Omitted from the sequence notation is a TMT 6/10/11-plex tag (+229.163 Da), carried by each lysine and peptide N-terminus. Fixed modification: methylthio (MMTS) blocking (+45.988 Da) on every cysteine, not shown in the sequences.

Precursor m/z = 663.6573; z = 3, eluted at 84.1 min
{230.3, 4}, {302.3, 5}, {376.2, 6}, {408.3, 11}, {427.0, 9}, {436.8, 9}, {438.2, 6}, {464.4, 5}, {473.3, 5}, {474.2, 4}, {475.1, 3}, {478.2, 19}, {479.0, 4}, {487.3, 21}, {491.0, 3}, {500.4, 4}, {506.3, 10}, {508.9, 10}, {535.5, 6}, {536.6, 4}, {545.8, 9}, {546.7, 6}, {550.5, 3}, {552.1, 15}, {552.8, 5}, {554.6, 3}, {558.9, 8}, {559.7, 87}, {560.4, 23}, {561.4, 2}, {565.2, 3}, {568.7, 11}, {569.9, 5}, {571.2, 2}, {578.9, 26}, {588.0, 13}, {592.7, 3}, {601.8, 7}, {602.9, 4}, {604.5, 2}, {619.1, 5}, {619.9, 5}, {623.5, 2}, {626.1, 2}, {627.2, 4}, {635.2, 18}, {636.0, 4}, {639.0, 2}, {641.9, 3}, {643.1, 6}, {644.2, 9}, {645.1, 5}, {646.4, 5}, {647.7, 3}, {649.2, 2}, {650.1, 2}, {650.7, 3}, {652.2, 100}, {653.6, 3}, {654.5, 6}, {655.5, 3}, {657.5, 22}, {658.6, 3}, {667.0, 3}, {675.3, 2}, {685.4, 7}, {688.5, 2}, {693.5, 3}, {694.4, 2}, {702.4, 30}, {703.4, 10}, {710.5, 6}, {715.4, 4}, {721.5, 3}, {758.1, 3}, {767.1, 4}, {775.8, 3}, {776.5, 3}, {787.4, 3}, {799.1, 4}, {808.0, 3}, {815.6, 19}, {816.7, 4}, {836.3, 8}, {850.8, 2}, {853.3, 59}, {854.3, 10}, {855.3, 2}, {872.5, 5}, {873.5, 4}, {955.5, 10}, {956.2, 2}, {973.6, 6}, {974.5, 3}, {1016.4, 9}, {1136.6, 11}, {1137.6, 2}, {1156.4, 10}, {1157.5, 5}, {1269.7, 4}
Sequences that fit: {"IYPVLGTYWDNCNR": "99%"}
Mods: only the fixed ones | Formula: C87[13C]4H134N21[15N]O24S2 | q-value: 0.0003 | Measured neutral mass: 1987.950 Da | Order taken from the database: I1-Y2, P3-V4, W9-D10, C12-R14
Peak labels:
408.3  b_5++
427.0  y_6++
436.8  b_6++
438.2  y_3
478.2  a_2 or b_7-H2O++
487.3  b_7++
506.3  b_2
508.9  y_7++
552.1  y_4
568.7  b_8++
588.0  y_9++
635.2  y_10-H2O++
644.2  y_10++
649.2  y_5-H2O
657.5  prec-H2O+++
702.4  b_4
703.4  b_4 iso1
836.3  y_6-NH3
853.3  y_6
854.3  y_6 iso1
872.5  b_6
955.5  b_7-H2O
973.6  b_7
974.5  b_7 iso1
1016.4  y_7
1136.6  b_8
1137.6  b_8 iso1
1156.4  y_9-H2O
1157.5  y_9-H2O iso1

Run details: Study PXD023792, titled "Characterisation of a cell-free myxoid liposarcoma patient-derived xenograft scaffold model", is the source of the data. The sample comes from Homo sapiens. Recorded for this sample: material: decellularised tumour scaffold; clinical group: myxoid liposarcoma. The digest was prepared with trypsin. The fragmentation method was CID, and the measurements were made on Orbitrap Fusion. Fragment tolerance: 0.5 m/z.